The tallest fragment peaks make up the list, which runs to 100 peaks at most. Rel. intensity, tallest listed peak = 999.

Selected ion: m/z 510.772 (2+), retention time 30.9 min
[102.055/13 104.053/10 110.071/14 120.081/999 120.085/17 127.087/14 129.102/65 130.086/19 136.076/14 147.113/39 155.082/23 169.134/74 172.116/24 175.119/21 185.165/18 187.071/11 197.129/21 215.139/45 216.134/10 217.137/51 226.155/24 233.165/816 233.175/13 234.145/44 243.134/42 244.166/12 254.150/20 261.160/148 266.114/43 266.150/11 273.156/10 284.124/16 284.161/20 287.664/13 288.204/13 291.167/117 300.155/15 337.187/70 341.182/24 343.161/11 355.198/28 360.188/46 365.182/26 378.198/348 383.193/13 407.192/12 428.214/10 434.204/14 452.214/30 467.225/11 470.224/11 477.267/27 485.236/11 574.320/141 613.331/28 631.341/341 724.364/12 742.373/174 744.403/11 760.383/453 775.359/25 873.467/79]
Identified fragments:
147.113  y1
234.145  y2
291.167  y3
378.198  y4
477.267  y5
574.320  y6
287.664  y6^2
631.341  y7
760.383  y8
873.467  y9
261.160  b2
129.102  y1-H2O
130.086  y1-NH3
216.134  y2-H2O
273.156  y3-H2O
360.188  y4-H2O
613.331  y7-H2O
742.373  y8-H2O
233.165  a2
127.087  internal GP-CO
155.082  internal GP
169.134  internal PV-CO
187.071  internal EG
197.129  internal PV
215.139  internal LE-CO
243.134  internal LE
254.150  internal GPV
266.114  internal EGP-H2O
266.150  internal PVS-H2O
284.124  internal EGP
284.161  internal PVS
300.155  internal LEG
341.182  internal GPVS
383.193  internal EGPV
428.214  internal PVSGS
102.055  imm E
120.081  imm F
Sequences that fit:
  FLEGPVSGSK: 0.99
PTMs: none; Chemical formula: C46H73N11O15; Calculated monoisotopic mass: 1019.5288 Da; Explained intensity: 90%; Observed mass: 1019.529 Da

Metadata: Proteins were proteolysed with trypsin. How were the spectra acquired? On Orbitrap Fusion, using HCD.